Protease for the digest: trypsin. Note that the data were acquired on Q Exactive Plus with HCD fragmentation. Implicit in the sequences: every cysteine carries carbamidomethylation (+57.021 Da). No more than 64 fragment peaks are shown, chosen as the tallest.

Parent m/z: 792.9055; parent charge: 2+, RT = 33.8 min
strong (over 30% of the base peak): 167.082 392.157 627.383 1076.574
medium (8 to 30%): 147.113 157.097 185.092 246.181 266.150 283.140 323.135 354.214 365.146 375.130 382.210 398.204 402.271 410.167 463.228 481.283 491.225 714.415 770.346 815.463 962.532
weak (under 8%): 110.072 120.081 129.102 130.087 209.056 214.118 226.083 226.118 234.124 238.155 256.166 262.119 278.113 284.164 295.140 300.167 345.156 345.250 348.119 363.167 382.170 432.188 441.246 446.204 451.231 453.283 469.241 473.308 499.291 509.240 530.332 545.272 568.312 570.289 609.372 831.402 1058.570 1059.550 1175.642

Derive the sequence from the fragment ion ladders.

The precursor at m/z 792.9055, charge 2+, has a neutral mass of 1583.796 Da.

y ladder from the C-terminus, baseline water + proton = 19.018:
y1 147.113: +128.095 = K
y2 246.181: +99.068 = V
y3 345.250: +99.069 = V
y4 402.271: +57.021 = G
y5 473.308: +71.037 = A
y6 530.332: +57.024 = G
y7 627.383: +97.051 = P
y8 714.415: +87.032 = S
y9 815.463: +101.048 = T
y10 962.532: +147.069 = F
y11 1076.574: +114.042 = N
y12 1175.642: +99.068 = V
Gap from the last y ion to MH+: 409.16 = a gap (residues unknown)

With a proton (1.007) as the starting point, the b ladder from the N-terminus reads:
b? 226.083: +225.076 = a gap (residues unknown)
b? 323.135: +97.052 = P
b? 410.167: +87.032 = S
b? 509.240: +99.073 = V
b? 770.346: +261.106 = a mass that would fit F + N

That gives <gap 225.076>PSVNFTSPGAGVVK; these steps do not settle the rest.

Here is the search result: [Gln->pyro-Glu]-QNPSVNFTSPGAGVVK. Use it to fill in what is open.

Gap 225.076 -> [Gln->pyro-Glu]-QN (225.075)
Calculated mass 1583.794 Da; observed 1583.796 Da.

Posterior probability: 99%
Assignments:
120.081 Imm-F
129.102 y1-H2O
130.087 y1-NH3
147.113 y1
157.097 internal-GV
167.082 internal-PS-H2O
185.092 internal-PS
209.056 b2-NH3
214.118 internal-VN
226.083 b2
226.118 internal-PGA
234.124 internal-NF-CO
246.181 y2
256.166 internal-GVV
262.119 internal-NF
283.140 internal-PGAG
295.140 a3
323.135 b3
345.156 internal-NFT-H2O
345.250 y3
363.167 internal-NFT
382.170 a4
382.210 internal-PGAGV
392.157 b4-H2O
398.204 internal-NPSV
402.271 y4
410.167 b4
473.308 y5
491.225 b5-H2O
509.240 b5
530.332 y6
545.272 internal-PSVNF
627.383 y7
714.415 y8
770.346 b7
815.463 y9
962.532 y10
1058.570 y11-H2O
1059.550 y11-NH3
1076.574 y11
1175.642 y12